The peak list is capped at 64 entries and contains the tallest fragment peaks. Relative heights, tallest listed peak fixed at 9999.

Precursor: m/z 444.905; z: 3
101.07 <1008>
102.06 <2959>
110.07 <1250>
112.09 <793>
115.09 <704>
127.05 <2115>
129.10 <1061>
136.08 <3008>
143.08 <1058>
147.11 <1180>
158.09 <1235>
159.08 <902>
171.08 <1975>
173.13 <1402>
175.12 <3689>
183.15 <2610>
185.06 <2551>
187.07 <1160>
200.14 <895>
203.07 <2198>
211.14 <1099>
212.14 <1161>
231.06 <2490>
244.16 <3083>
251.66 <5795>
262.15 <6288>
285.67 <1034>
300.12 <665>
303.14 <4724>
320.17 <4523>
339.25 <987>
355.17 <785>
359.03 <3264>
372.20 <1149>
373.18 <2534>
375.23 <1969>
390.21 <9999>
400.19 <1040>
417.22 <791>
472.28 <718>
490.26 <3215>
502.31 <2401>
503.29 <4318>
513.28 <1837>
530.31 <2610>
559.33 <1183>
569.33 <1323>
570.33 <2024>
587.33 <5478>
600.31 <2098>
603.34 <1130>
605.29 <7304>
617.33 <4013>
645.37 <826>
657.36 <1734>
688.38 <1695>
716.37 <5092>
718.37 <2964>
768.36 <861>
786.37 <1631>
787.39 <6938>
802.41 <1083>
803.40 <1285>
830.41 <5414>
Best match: YRPIGENLQSR (99%)
Modifications: none
Elemental formula: C57H93N19O18
Matched intensity: 57%
Backbone bonds with an ion: 9 of 10
Protein's organism: Aedes aegypti
Observed mass: 1331.693 Da
Marked peaks:
mz,ion
101.07,imm. Q
102.06,imm. E
112.09,imm. R-NH3
136.08,imm. Y
158.09,y1-NH3
159.08,internal-GE-CO
175.12,y1
183.15,internal-PI-CO
187.07,internal-GE
211.14,internal-PI
262.15,y2
303.14,b2-NH3
320.17,b2
372.20,y3-H2O
373.18,y3-NH3
390.21,y3
400.19,b3-NH3
417.22,b3
502.31,a4
503.29,y4
513.28,b4-NH3
530.31,b4
559.33,a5
587.33,b5
600.31,y5-NH3
617.33,y5
688.38,a6
716.37,b6
786.37,y7-NH3
803.40,y7
830.41,b7

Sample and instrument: Sample origin: Aedes aegypti aegypti. Aedes aegypti females were injected with dsRNA against eggshell organizing factor 1 (EOF1) or a firefly luciferase control, then blood fed. Eggshells from mature follicles were isolated and their proteins compared by proteomics to find proteins changed by EOF1 knockdown. Recorded for this sample: material: eggshell from mature ovarian follicles; extract: 6 M guanidine hydrochloride extraction, gel band; time: 4 days after blood meal. Protease for the digest: trypsin. Which instrument? Q Exactive Plus.